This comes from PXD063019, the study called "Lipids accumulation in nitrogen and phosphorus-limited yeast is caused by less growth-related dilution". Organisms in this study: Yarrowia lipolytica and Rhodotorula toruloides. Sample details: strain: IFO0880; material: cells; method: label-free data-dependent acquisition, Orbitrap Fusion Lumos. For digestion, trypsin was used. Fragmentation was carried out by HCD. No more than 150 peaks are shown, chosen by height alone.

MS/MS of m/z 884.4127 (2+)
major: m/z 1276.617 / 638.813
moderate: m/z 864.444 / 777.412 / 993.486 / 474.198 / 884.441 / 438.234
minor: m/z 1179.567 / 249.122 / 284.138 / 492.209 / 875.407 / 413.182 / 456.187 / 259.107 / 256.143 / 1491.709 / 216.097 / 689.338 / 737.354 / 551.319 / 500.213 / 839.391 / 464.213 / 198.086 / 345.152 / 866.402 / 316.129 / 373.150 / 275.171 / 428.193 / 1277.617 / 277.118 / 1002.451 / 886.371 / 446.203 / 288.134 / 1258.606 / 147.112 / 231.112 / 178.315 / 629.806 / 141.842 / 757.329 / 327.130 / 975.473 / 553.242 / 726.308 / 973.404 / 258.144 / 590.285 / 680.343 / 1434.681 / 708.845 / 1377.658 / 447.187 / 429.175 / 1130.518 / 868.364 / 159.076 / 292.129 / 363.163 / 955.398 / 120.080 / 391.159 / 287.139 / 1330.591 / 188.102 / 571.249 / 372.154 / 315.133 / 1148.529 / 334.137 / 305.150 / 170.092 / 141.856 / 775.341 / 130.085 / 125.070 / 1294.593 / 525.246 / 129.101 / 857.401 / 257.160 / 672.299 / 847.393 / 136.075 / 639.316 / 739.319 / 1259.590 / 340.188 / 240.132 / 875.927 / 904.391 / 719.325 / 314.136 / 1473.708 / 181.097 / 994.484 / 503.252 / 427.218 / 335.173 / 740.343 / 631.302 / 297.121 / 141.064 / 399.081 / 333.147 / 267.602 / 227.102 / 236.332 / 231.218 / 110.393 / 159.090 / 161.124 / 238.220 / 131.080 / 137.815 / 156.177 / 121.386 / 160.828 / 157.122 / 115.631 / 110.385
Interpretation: EFGGTPWESPEIYQK (confidence 0.99)
PTMs: none
Elemental formula: C82H114N18O26
Theoretical neutral mass: 1766.8152 Da
Error: -2.4 ppm
Intensity explained: 78%
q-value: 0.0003
Marked peaks: 147.112 y1, 275.171 y2, 438.234 y3, 551.319 y4, 777.412 y6, 864.444 y7, 993.486 y8, 1179.567 y9, 590.285 y9++, 1276.617 y10, 638.813 y10++, 1377.658 y11, 689.338 y11++, 1434.681 y12, 1491.709 y13, 277.118 b2, 334.137 b3, 391.159 b4, 492.209 b5, 775.341 b7, 1330.591 b12, 129.101 y1-H2O, 130.085 y1-NH3, 257.160 y2-H2O, 258.144 y2-NH3, 975.473 y8-H2O, 1258.606 y10-H2O, 1259.590 y10-NH3, 629.806 y10-H2O++, 708.845 y12-H2O++, 1473.708 y13-H2O, 737.354 y13-H2O++, 259.107 b2-H2O, 316.129 b3-H2O, 373.150 b4-H2O, 474.198 b5-H2O, 571.249 b6-H2O, 757.329 b7-H2O, 886.371 b8-H2O, 973.404 b9-H2O, 249.122 a2, 363.163 a4, 464.213 a5, 875.407 p-H2O++, 131.080 internal-GT-CO, 141.064 internal-GT-H2O, 159.076 internal-GT, 198.086 internal-GGT-H2O, 216.097 internal-GGT, 227.102 internal-PE, 256.143 internal-PW-CO, 284.138 internal-PW, 292.129 internal-YQ, 314.136 internal-ESP, 340.188 internal-PEI, 413.182 internal-PWE, 427.218 internal-SPEI, 500.213 internal-PWES, 503.252 internal-PEIY, 726.308 internal-PWESPE, 120.080 Imm-F, 136.075 Imm-Y, 159.090 Imm-W, 639.316 y10++ 13C, 994.484 y8 13C, 1277.617 y10 13C